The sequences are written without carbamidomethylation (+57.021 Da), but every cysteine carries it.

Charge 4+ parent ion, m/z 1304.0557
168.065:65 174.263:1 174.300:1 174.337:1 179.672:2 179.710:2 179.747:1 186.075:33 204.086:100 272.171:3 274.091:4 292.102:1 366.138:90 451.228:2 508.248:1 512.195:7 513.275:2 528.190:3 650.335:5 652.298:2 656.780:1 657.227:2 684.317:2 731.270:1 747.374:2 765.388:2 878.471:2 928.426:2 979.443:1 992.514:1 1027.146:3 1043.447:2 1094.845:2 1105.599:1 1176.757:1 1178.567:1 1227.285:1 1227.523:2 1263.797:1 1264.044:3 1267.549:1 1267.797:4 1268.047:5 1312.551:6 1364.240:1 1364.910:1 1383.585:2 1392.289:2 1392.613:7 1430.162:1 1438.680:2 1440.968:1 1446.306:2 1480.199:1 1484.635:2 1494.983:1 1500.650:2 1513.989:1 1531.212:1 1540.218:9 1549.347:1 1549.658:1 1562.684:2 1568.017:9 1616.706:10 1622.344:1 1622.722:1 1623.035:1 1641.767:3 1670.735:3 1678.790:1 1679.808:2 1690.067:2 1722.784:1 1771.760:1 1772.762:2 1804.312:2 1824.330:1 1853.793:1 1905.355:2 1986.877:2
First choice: AEIHGGSLINLTWTAPGDDYDHGTAHK plus an N-glycan near 2337 Da; its composition is open [0.90]
Assigned peaks: 168.065 oxonium HexNAc-2H2O | 186.075 oxonium HexNAc-H2O | 204.086 oxonium HexNAc | 366.138 oxonium HexHexNAc | 451.228 b4 | 508.248 b5 | 512.195 oxonium HexHexNAcFuc | 513.275 y5 | 528.190 oxonium Hex2HexNAc | 650.335 y6 | 652.298 b7 | 656.780 y12++ | 747.374 b8-H2O | 765.388 b8 | 878.471 b9 | 928.426 y8 | 992.514 b10 | 1027.146 Y1+++ | 1043.447 y9 | 1094.845 Y2+++ | 1105.599 b11 | 1312.551 y12 | 1383.585 y13 | 1438.680 Y0++ | 1484.635 y14 | 1540.218 Y1++ | 1641.767 Y2++ | 1722.784 Y3++ | 1771.760 y16 | 1772.762 y16 isotope

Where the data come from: Cleavage enzyme: trypsin. The spectra were recorded with HCD fragmentation.